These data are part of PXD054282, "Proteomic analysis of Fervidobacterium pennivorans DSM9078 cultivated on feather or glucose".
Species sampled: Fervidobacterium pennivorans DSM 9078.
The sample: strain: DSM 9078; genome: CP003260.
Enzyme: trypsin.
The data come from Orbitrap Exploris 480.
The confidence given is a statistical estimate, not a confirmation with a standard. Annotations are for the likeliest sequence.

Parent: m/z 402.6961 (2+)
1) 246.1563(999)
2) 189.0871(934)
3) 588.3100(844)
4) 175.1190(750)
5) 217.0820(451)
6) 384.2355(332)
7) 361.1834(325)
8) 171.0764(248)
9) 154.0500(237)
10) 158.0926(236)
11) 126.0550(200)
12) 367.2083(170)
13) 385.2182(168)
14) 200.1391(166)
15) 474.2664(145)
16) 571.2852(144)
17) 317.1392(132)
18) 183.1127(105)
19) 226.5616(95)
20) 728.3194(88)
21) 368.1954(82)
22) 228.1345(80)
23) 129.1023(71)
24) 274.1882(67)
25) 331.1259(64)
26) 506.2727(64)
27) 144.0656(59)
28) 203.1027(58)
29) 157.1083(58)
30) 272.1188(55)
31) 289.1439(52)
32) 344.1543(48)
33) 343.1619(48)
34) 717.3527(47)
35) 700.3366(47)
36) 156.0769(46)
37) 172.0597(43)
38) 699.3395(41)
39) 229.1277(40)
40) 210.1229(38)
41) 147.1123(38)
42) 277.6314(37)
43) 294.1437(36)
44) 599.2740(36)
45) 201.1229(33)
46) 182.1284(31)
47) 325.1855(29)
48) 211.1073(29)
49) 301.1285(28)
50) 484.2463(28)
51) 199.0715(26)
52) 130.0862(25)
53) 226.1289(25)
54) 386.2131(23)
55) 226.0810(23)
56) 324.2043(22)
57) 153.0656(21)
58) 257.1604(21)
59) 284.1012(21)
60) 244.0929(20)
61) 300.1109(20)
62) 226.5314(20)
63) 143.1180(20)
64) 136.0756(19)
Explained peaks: y1 175.1190, y2 246.1563, y3 361.1834, y4 474.2664, y5 588.3100, y6 717.3527, b2 217.0820, b3 331.1259, y1-H2O 157.1083, y1-NH3 158.0926, y2-NH3 229.1277, y3-NH3 344.1543, y5-NH3 571.2852, y6-H2O 699.3395, b2-H2O 199.0715, a2 189.0871, int. NI-CO 200.1391, int. EN-H2O 226.0810, int. NI 228.1345, int. EN 244.0929, int. NID 343.1619
Possible identities:
- SENIDAR: very high
Formula: C31H53N11O14
Error: +0.4 ppm
Explained intensity: 65%
Protein match: Ketoreductase domain-containing protein (Ferpe_0886, H9UBV5)
Residues: 42-48
Protein's organism: Fervidobacterium pennivorans
Observed mass: 803.378 Da
Peptide ends: one end was not made by the enzyme
Order taken from the database: none